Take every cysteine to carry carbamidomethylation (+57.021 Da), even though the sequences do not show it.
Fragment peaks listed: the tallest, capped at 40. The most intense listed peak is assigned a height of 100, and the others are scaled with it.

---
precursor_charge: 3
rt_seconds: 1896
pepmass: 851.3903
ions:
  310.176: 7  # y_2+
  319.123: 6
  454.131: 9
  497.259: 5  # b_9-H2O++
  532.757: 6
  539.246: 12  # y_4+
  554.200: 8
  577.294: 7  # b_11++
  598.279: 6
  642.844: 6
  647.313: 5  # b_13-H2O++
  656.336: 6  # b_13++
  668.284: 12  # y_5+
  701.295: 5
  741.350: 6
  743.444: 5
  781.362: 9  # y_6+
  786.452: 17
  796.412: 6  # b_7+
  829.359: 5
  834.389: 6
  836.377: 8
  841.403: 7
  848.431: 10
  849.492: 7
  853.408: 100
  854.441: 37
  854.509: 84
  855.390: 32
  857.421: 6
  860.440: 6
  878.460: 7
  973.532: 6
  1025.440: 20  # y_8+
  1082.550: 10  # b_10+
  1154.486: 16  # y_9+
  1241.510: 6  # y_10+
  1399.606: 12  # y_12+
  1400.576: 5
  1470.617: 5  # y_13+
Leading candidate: IITHETTTNAAGTSEDELENDYK - good
Mods: none
Elemental formula: C106H166N28O45
Monoisotopic mass: 2551.1562 Da
Precursor mass error: -2.8 ppm
Explained intensity: 26%
Backbone bonds with an ion: 10 of 22

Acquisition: Organism: Arabidopsis thaliana. Conditions of this sample: extract: IgG bead affinity purification, in-gel tryptic digest. Proteins were subjected to digestion with trypsin. Recorded on maXis.